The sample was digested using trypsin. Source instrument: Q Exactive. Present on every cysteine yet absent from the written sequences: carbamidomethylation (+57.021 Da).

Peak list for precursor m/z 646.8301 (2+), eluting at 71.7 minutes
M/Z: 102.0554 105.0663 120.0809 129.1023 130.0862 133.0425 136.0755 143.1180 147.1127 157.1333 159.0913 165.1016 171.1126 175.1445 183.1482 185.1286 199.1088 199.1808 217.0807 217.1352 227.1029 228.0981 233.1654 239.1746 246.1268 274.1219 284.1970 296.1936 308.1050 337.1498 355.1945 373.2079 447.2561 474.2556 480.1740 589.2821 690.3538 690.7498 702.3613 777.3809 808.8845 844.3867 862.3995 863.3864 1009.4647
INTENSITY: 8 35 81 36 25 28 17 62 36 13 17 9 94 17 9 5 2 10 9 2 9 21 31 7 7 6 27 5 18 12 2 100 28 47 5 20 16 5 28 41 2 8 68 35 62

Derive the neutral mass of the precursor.
1291.646 Da; that is (m/z − 1.00728) times 2.

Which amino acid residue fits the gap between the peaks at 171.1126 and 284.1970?
The observed gap, 113.0844, agrees with the residue mass of leucine or isoleucine (L/I), 113.0841.

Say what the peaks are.
147.1127 (y_1), 373.2079 (y_3), 474.2556 (y_4), 589.2821 (y_5), 702.3613 (y_6), 862.3995 (y_7), 1009.4647 (y_8), 171.1126 (b_2), 284.1970 (b_3), 129.1023 (y_1-18), 130.0862 (y_1-17), 355.1945 (y_3-18), 844.3867 (y_7-18), 143.1180 (a_2), 157.1333 (int(AI-28)), 185.1286 (int(AI)), 199.1088 (int(TP)), 217.0807 (int(DT)), 227.1029 (int(PE)), 246.1268 (int(CI-28)), 274.1219 (int(CI)), 308.1050 (int(FC)), 102.0554 (imm. E), 120.0809 (imm. F), 133.0425 (imm. C(cam))

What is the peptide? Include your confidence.
VAIFCIDTPEK - 99%

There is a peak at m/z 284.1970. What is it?
Peak m/z 284.1970 -> b_3: the first 3 residues (VAI), charge 1+.